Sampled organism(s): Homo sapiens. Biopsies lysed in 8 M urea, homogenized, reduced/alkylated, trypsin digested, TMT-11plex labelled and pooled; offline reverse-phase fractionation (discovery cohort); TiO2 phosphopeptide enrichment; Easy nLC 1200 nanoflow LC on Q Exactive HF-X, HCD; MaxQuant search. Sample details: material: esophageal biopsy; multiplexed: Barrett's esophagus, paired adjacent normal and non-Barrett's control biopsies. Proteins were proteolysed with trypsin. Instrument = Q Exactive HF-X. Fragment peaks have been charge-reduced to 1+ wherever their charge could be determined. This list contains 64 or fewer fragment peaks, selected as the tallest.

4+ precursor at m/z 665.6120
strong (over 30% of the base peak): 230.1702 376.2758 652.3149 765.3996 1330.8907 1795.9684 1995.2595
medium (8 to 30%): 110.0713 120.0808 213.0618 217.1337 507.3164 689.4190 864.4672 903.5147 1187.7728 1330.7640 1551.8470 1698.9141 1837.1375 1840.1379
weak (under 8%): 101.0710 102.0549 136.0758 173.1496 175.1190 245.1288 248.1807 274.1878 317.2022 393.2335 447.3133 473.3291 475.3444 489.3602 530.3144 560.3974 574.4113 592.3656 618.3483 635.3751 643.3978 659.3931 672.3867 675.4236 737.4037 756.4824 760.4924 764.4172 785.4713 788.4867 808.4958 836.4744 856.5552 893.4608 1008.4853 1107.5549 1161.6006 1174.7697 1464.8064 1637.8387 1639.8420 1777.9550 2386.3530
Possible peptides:
1. [TMT6plex]-YGSDIVPFSK[TMT6plex]VDEEQMK[TMT6plex] (prob. 0.99)
Chemical formula: C111[13C]12H194N23[15N]3O36S
Calculated monoisotopic mass: 2658.4183 Da
Share of listed intensity explained: 56%
Cleavages seen: 15 of 16
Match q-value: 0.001
Source protein: X-ray repair cross-complementing protein 5 (XRCC5, P13010)
Protein positions: 316-332
Taxon: Homo sapiens
Precursor neutral mass: 2658.419 Da
Order not fixed by the main ion series: S3-D4
Matched peaks: 101.0710 (Imm-Q) | 102.0549 (Imm-E) | 120.0808 (Imm-F) | 136.0758 (Imm-Y) | 217.1337 (int. PF-CO) | 230.1702 (tag ion) | 245.1288 (int. PF) | 376.2758 (y1+) | 393.2335 (b1+) | 507.3164 (y2+) | 592.3656 (int. FSK[TMT6plex]) | 618.3483 (y3-NH3+) | 635.3751 (y3+) | 652.3149 (b4+) | 659.3931 (int. SK[TMT6plex]VD) | 689.4190 (int. PFSK[TMT6plex]) | 737.4037 (y15+++) | 764.4172 (y4+) | 765.3996 (b5+) | 788.4867 (int. PFSK[TMT6plex]V) | 836.4744 (a6+) | 864.4672 (b6+) | 893.4608 (y5+) | 903.5147 (int. PFSK[TMT6plex]VD) | 1008.4853 (y6+) | 1107.5549 (y7+) | 1464.8064 (y8+) | 1551.8470 (y9+) | 1698.9141 (y10+) | 1777.9550 (y11-H2O+) | 1795.9684 (y11+)